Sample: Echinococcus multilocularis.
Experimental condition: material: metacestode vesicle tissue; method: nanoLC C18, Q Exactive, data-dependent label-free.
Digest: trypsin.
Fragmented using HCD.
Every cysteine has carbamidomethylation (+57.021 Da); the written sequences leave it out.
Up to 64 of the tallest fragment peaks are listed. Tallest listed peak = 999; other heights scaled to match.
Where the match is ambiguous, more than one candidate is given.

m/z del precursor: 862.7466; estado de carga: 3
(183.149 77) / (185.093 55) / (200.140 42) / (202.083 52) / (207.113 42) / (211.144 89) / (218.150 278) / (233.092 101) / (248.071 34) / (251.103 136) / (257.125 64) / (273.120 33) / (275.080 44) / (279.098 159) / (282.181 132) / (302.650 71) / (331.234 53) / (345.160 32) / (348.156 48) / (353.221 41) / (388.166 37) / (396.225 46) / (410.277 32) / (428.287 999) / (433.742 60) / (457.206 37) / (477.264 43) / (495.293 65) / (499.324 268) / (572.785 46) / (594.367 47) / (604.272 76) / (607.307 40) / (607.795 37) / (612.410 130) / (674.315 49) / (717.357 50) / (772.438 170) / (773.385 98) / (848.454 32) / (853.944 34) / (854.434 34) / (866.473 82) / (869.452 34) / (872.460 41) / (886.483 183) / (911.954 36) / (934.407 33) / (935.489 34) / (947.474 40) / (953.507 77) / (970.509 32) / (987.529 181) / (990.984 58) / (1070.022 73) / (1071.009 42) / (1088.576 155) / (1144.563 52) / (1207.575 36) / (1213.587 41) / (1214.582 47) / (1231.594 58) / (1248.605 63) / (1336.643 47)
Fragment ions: 433.742 = y8-NH3++, 477.264 = y9-NH3++, 866.473 = y8-NH3, 911.954 = y16++, 947.474 = y17++, 953.507 = y9-NH3, 990.984 = y18++, 1070.022 = y20++, 1207.575 = y23++
Hits: {"ATSSTGTSASESTEYRSPSPLNISR": 0.60, "none of these": 0.40}
Precursor neutral mass: 2585.218 Da